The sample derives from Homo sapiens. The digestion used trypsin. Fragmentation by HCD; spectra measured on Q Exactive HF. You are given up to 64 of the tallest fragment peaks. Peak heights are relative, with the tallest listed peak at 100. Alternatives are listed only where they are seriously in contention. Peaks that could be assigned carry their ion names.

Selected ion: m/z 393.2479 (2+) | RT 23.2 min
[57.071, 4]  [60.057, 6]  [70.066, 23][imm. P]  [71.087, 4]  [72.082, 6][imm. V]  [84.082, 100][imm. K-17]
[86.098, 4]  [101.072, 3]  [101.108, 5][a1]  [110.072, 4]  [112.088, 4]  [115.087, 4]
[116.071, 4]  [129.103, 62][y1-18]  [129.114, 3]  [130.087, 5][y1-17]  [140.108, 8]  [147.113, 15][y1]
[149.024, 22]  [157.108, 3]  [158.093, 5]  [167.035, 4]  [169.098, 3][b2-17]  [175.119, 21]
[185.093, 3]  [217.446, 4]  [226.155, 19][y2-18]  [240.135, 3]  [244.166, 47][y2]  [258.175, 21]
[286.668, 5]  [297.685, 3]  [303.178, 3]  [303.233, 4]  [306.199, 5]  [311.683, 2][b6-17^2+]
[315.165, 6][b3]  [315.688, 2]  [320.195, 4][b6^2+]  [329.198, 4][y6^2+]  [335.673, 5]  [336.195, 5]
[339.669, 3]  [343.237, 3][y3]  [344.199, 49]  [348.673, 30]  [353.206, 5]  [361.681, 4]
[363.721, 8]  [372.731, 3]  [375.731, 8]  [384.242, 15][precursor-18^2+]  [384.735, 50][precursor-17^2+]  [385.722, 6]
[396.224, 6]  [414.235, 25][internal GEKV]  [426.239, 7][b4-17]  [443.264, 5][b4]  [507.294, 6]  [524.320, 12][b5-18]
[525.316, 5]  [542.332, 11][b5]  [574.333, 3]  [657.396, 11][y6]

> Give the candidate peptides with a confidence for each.
KGEKVPK
Est. probability: 98%
Runners-up: none

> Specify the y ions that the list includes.
y1, y2, y3 and y6.

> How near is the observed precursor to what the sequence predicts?
From the calculated m/z, 393.2476, an error of +0.7 ppm follows.

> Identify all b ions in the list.
b3, b4, b5 and b6.

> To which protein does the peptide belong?
Non-histone chromosomal protein HMG-17 (HMGN2, P05204), residues 48 to 54.